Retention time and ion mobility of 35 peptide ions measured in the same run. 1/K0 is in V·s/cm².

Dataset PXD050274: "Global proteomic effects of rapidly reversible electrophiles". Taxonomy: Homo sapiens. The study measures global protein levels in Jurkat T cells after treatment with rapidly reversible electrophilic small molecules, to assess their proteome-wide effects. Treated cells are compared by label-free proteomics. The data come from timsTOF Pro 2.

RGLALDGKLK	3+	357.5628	20.7	0.712
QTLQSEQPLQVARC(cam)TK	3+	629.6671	23.8	0.918
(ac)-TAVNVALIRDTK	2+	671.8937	32.7	1.014
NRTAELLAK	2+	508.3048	18.6	0.884
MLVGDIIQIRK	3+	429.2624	34.2	0.729
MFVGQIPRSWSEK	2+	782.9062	31.6	1.076
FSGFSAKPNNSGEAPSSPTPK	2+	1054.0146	23.1	1.165
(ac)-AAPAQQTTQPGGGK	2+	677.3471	17.3	0.947
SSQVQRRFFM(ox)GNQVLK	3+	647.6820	24.6	0.874
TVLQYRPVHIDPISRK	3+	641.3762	26.5	0.894
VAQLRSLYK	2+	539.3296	22.7	0.881
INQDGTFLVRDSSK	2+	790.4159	24.5	1.051
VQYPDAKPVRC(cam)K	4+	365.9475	16.7	0.707
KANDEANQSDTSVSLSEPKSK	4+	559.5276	17.9	0.854
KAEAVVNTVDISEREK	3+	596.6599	21.7	0.893
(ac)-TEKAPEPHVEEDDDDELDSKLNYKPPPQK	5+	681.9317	26.3	1.001
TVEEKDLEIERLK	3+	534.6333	24.9	0.839
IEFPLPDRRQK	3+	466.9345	26.2	0.727
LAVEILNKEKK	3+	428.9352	22.9	0.724
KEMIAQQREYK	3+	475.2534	15.0	0.765
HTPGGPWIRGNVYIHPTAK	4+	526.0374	25.7	0.854
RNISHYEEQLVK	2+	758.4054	20.7	1.027
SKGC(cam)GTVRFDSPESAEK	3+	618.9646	18.8	0.866
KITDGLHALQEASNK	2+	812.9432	25.9	1.080
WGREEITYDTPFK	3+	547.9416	31.6	0.812
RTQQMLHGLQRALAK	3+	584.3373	22.7	0.877
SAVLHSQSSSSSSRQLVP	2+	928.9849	23.2	1.107
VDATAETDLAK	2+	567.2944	21.5	0.910
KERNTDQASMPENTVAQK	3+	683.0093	16.3	0.839
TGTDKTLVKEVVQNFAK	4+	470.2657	33.2	0.813
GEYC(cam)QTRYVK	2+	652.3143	16.9	0.941
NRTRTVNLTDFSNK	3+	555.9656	22.6	0.805
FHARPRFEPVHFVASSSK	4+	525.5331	23.1	0.880
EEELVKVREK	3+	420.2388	17.4	0.718
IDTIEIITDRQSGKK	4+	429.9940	26.9	0.719